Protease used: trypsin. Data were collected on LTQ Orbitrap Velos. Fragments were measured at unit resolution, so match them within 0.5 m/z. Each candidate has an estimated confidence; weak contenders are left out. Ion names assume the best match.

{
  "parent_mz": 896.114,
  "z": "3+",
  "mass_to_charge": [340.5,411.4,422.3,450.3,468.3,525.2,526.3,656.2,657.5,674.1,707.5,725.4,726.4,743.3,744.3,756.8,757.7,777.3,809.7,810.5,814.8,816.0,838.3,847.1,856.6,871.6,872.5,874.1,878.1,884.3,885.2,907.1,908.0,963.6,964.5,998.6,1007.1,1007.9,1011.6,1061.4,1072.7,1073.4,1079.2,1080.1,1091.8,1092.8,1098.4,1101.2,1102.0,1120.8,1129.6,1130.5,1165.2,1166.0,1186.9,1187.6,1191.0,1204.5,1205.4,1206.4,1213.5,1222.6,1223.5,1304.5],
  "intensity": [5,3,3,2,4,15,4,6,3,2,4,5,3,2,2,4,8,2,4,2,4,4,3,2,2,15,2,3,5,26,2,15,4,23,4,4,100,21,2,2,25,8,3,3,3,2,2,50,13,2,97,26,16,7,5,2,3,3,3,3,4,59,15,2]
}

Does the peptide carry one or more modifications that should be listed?
Modifications to report: none.

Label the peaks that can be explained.
468.3 -> b5-18; 525.2 -> b6-18; 656.2 -> b7-18; 707.5 -> y12^2; 743.3 -> b8-18; 871.6 -> y15^2; 907.1 -> y16^2; 963.6 -> y17^2; 1007.1 -> y18^2; 1011.6 -> y8; 1101.2 -> y20^2; 1129.6 -> y21^2; 1165.2 -> y22^2; 1222.6 -> y23^2

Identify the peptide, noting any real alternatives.
EIDAGGMSLANTIVTDSPFKIEYSK
Estimated probability: 0.99

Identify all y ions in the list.
y8, y12, y15, y16, y17, y18, y20, y21, y22 and y23.

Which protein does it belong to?
Inorganic pyrophosphatase (BEMITA_LOCUS9776, A0A9P0CAM6), residues 189 to 213.

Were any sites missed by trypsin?
Yes, 1; the enzyme did not cut after K20.

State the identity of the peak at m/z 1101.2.
The ion observed at m/z 1101.2 is y20^2. It represents the last 20 residues (GMSLANTIVTDSPFKIEYSK), charge 2+.